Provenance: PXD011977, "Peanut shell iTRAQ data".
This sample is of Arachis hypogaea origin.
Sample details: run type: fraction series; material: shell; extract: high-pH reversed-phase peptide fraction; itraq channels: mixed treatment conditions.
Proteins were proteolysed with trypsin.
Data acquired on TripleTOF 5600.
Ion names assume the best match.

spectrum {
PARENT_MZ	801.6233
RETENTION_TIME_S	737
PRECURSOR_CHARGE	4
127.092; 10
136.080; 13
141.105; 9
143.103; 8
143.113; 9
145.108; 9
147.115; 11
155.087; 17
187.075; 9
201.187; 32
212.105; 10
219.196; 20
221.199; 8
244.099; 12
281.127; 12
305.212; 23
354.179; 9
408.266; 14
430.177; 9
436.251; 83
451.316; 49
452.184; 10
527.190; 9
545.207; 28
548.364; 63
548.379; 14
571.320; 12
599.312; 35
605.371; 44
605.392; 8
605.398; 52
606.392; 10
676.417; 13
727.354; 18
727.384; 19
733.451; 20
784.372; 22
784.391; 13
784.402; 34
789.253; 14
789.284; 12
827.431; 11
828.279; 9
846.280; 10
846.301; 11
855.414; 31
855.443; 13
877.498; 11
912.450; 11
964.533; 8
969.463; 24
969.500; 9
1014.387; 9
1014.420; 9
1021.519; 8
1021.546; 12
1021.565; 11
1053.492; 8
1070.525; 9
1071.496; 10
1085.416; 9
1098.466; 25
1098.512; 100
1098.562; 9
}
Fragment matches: y1 +K[iTRAQ8plex] at 451.316, y2 +P at 548.364, y3 +G at 605.392, y4 +A at 676.417, y5 +G at 733.451, y7 +GS at 877.498, y8 +S at 964.533, y9 +G at 1021.565, y21++ at 1053.492, b1 +[iTRAQ8plex]-M at 436.251, b2 +Y at 599.312, b3 +Q at 727.384, b4 +G at 784.391, b5 +A at 855.443, b6 +G at 912.450, b7 +G at 969.463, b8 +E at 1098.512, a1 at 408.266, a2 at 571.320, a5 at 827.431, a8 at 1070.525, internal PGGSM at 430.177, tag ion at 305.212
Rank 1: [iTRAQ8plex]-MYQGAGGEPGGSMDEDGPAAGSGSGAGPK[iTRAQ8plex] - 99%
Mods: an iTRAQ 8-plex tag on the N-terminus and an iTRAQ 8-plex tag on K29; Formula: C118[13C]14H207N37[15N]2O49S2; Calculated monoisotopic mass: 3202.4757 Da; Precursor mass error: -3.6 ppm; Matched intensity: 48%; Backbone bonds with an ion: 16 of 28; Protein: Heat shock cognate 70 kDa protein (Ahy_B03g068396, A0A445A9Y6); Protein's organism: Arachis hypogaea; Residues the ladder does not order: P9-A20, G23-S24